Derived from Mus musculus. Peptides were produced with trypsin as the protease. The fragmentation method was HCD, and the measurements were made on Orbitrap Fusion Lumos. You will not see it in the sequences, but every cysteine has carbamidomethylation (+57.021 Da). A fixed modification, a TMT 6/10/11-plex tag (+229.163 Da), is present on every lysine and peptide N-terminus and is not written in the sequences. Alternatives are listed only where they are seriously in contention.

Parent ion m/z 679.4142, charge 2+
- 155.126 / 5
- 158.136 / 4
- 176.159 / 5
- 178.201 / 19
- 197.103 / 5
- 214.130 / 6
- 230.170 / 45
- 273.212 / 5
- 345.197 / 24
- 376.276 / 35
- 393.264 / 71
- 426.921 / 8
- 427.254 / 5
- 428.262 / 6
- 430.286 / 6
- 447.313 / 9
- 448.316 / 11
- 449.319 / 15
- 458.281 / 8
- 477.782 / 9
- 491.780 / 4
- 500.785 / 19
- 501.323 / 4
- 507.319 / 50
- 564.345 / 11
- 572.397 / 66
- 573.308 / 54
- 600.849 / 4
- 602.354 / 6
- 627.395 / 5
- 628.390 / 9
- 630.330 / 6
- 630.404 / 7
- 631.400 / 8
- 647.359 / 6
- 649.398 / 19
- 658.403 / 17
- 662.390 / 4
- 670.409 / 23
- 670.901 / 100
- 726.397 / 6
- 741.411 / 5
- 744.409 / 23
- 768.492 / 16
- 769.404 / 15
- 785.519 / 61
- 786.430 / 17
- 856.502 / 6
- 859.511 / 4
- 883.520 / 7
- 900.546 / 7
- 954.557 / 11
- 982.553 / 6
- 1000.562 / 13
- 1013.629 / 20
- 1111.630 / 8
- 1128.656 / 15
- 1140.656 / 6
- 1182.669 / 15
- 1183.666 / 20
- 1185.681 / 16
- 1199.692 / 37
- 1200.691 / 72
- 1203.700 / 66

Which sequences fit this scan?
DIDGRPVK, probability 99%

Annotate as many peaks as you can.
214.130 is int. GR, 230.170 is cleaved tag, 345.197 is b1, 376.276 is y1, 393.264 is y5++, 430.286 is a2, 458.281 is b2, 491.780 is b7++, 507.319 is y7++, 572.397 is y3, 573.308 is b3, 630.330 is b4, 670.409 is prec-H2O++, 670.901 is prec-NH3++, 768.492 is y5-NH3, 769.404 is b5-NH3, 785.519 is y5, 786.430 is b5, 883.520 is y6-NH3, 900.546 is y6, 954.557 is a7, 982.553 is b7, 1013.629 is y7

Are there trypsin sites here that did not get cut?
No.

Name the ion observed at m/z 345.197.
The ion b1 gives the peak at m/z 345.197; it corresponds to the first residue (D), charge 1+.